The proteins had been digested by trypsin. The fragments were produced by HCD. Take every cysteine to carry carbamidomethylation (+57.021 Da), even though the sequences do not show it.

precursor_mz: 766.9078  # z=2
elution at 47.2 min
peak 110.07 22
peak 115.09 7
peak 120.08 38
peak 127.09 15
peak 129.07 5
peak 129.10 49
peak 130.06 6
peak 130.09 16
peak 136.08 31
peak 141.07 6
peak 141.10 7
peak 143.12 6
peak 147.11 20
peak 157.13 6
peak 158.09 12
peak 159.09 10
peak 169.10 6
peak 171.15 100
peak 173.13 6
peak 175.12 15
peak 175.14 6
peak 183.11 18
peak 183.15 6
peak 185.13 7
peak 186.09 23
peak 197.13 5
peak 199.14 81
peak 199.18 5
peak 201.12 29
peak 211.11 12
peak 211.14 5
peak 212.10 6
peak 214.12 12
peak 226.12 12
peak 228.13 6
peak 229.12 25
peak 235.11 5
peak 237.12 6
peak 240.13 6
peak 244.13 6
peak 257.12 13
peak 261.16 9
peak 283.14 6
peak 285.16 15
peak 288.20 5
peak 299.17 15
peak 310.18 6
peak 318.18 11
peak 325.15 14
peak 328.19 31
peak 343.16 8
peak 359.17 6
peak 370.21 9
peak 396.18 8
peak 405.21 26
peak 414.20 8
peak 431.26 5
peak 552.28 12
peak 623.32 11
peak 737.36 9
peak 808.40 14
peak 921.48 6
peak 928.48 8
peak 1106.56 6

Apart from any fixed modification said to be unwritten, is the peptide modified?
None.

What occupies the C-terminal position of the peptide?
Lysine, i.e. K.

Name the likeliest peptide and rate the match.
VVEVNALANAFSGNK
Estimated confidence: confident

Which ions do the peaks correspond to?
171.15 [a2], 199.14 [b2], 129.10 [y1-H2O], 120.08 [imm. F], 328.19 [b3], 201.12 [internal VE-CO], 405.21 [y4], 229.12 [internal VE], 186.09 [internal NA], 147.11 [y1], 130.09 [y1-NH3], 285.16 [internal VNA], 299.17 [internal NAL], 808.40 [y8], 325.15 [internal EVN-H2O], 257.12 [internal ANA], 552.28 [y5], 158.09 [internal NA-CO], 214.12 [internal VN], 211.11 [internal VE-H2O], 318.18 [y3], 623.32 [y6], 737.36 [y7], 370.21 [internal NALA], 261.16 [y2], 343.16 [internal EVN], 414.20 [internal EVNA], 396.18 [y8-NH3²⁺], 185.13 [internal AL], 921.48 [y9], 1106.56 [y11], 244.13 [y2-NH3], 157.13 [internal AL-CO], 310.18 [b3-H2O], 235.11 [internal FS]

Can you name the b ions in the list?
b2 and b3.

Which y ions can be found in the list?
y1, y2, y3, y4, y5, y6, y7, y8, y9 and y11.